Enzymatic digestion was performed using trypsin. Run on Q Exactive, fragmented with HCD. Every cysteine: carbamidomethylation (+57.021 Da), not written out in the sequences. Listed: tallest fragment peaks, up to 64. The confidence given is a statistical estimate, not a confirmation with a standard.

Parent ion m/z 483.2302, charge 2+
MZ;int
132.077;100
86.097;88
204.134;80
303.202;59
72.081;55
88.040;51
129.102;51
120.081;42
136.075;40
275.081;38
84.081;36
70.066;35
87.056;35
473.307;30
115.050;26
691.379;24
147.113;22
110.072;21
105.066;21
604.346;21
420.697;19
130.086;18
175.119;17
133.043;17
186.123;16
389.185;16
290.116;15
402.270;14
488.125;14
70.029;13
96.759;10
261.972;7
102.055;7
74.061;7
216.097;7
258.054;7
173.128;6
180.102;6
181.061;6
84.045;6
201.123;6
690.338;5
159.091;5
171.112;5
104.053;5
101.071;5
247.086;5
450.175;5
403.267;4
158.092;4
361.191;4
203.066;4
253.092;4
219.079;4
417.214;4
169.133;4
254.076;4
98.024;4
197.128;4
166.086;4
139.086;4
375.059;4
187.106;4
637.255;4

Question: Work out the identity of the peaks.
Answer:
Imm-V 72.081
Imm-K-NH3 84.081
a1 87.056
Imm-M 104.053
y1-H2O 129.102
y1-NH3 130.086
Imm-C(cam) 133.043
y1 147.113
y2-H2O 186.123
y2-NH3 187.106
y2 204.134
a2 247.086
b2-NH3 258.054
b2 275.081
internal-SMA 290.116
y3 303.202
internal-SMAV 389.185
y4 402.270
y5 473.307
y6 604.346
y7 691.379

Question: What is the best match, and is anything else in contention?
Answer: NCSMAVVGK, 99%

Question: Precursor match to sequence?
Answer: Taking 483.2308 as the calculated m/z, the error equals -1.2 ppm.

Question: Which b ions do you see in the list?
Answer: b2.

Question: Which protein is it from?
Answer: Proteasome subunit alpha type (TRIADDRAFT_33023, B3SC20, Trichoplax adhaerens), residues 207 to 215.

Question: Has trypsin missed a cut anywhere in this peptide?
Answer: None.